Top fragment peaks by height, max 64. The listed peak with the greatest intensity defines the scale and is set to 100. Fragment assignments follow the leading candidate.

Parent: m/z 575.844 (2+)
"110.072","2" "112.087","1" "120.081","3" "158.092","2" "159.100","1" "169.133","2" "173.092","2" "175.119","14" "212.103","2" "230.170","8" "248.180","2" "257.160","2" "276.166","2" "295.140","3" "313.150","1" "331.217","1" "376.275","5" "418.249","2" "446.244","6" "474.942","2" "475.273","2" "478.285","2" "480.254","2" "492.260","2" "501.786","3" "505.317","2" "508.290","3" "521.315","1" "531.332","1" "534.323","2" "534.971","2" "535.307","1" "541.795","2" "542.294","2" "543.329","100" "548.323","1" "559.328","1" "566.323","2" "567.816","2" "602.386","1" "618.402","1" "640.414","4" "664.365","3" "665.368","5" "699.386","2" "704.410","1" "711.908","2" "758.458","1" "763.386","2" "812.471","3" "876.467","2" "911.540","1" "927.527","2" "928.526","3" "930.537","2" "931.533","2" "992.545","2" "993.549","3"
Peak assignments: imm. R-NH3 (112.087) | imm. F (120.081) | y1-NH3 (158.092) | y1 (175.119) | intact tag (230.170) | y4 (480.254) | b6 (758.458)
Call: [TMT6plex]-AGLSISFAR - 90%
Chemical formula: C49[13C]4H88N13[15N]O14 | Calculated monoisotopic mass: 1149.6709 Da | Matched intensity: 13% | Bond coverage: 3 of 8 | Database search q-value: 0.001 | Species: Oceanidesulfovibrio marinus | Observed mass: 1149.673 Da
Apparently also in the isolation window: [TMT6plex]-TDLM[Oxidation]GLVR [z=2] - b2 (446.244) | b3 (559.328) | y6 (704.410) | b5 (763.386) | b6 (876.467)

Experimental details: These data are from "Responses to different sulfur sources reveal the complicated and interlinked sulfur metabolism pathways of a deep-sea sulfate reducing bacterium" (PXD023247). The sample was taken from Oceanidesulfovibrio marinus. The sample: run type: fraction series; strain: CS1; material: cells. Proteolysis was carried out with trypsin. Spectra from Q Exactive Plus, fragmentation method HCD.